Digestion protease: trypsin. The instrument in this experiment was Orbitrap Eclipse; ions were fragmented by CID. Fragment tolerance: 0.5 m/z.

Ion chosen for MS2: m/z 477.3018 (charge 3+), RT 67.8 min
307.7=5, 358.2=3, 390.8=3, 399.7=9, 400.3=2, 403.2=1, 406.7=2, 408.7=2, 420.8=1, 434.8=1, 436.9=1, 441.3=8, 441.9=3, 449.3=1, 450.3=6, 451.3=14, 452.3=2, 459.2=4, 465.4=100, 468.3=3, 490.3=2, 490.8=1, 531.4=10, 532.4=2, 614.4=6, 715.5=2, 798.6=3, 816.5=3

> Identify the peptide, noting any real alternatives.
(tmtpro)-IIPSTYK(tmtpro)
Assignment confidence: 99%

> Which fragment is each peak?
451.3 is y1, 614.4 is y2, 307.7 is y2²⁺, 450.3 is y5²⁺, 531.4 is b2, 816.5 is b5, 490.3 is b6²⁺, 441.3 is y5-H2O²⁺, 798.6 is b5-H2O, 399.7 is b5-H2O²⁺, 452.3 is y1+i, 532.4 is b2+i

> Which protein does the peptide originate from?
Glutamate synthase [NADPH] large chain (KY5_2001c, A0A291Q5M9), residues 1487 to 1493.

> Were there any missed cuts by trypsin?
Count: 0.

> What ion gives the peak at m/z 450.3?
m/z 450.3 is y5²⁺: the last 5 residues (PSTYK), charge 2+.

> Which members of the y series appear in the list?
y1, y2 and y5.